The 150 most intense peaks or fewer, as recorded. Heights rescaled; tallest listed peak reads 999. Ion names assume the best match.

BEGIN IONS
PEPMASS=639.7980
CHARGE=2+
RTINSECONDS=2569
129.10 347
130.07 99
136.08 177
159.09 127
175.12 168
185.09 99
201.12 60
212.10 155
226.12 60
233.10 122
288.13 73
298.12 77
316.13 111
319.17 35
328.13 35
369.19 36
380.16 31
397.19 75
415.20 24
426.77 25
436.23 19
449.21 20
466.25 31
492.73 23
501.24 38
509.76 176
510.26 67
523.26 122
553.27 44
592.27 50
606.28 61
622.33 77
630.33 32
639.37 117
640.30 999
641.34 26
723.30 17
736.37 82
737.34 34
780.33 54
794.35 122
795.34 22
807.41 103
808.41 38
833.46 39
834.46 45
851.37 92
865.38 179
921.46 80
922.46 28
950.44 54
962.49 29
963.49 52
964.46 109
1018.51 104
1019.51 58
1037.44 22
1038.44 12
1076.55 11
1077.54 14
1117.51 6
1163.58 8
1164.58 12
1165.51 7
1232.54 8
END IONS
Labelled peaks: 175.12 y1 +R; 436.23 y3 +NF; 523.26 y4 +S; 622.33 y5 +V; 736.37 y6 +N; 807.41 y7 +A; 921.46 y8 +N; 1018.51 y9 +P; 509.76 y9 2+; 501.24 y9-NH3 2+; 233.10 a2; 397.19 internal PNAN; 510.26 y9 2+ iso1; 808.41 y7 iso1; 922.46 y8 iso1; 1019.51 y9 iso1
Rank 1: EMPNANVSNFR
Certainty: high, 99%
Mods: none | Molecular formula: C53H83N17O18S | Calculated monoisotopic mass: 1277.5823 Da | Bond coverage: 8 of 10 | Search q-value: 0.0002 | Taxon: Mus musculus | Precursor neutral mass: 1277.581 Da

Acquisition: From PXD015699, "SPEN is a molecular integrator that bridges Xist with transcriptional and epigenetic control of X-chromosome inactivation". This one is from Mus musculus. Sample details: material: nuclear extract; extract: GFP-trap immunoprecipitate. Protease used: trypsin. Tandem mass spectra were obtained on Q Exactive HF-X by means of HCD fragmentation.